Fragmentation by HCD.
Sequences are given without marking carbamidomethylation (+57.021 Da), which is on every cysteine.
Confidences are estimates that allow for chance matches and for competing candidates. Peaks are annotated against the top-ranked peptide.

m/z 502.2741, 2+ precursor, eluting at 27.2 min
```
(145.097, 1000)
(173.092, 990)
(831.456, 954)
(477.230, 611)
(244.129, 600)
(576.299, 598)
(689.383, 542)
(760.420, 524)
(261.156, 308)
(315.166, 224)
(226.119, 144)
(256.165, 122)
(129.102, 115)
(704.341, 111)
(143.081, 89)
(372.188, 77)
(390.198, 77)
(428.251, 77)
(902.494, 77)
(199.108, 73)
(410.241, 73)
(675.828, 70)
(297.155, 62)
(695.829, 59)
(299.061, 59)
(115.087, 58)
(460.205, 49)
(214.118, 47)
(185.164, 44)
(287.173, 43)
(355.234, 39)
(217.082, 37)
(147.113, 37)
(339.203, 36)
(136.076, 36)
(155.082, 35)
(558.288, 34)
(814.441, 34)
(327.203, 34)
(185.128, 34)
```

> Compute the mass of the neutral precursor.
The value is 1002.534 Da, the product of (m/z − 1.00728) and 2.

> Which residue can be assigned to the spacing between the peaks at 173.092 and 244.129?
Peak-to-peak difference 71.037; matches alanine (A), residue mass 71.037.

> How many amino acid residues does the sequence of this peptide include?
Residues: 10.

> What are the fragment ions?
145.097	a_2
173.092	b_2
831.456	y_8
477.230	y_4
244.129	b_3
576.299	y_5
689.383	y_6
760.420	y_7
261.156	y_2
315.166	b_4
226.119	b_3-H2O
256.165	int(AAL)
129.102	y_1-H2O
143.081	int(AA)
372.188	y_3-H2O
390.198	y_3
428.251	b_5
902.494	y_9
410.241	b_5-H2O
297.155	b_4-H2O
115.087	int(AA-CO)
460.205	y_4-NH3
214.118	int(AAA)
287.173	a_4
355.234	int(AALV)
217.082	int(SE)
147.113	y_1
155.082	b_2-H2O
558.288	y_5-H2O
327.203	int(AAAL)
185.128	int(AL)

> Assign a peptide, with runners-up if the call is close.
* TAAALVSENK, 0.99

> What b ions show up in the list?
b2, b3, b4 and b5.

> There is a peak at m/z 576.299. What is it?
The annotation at m/z 576.299 is y_5, which stands for the last 5 residues (VSENK), charge 1+.

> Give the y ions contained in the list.
y1, y2, y3, y4, y5, y6, y7, y8 and y9.

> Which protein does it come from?
Histidine ammonia-lyase (HAL, P42357), residues 502 to 511.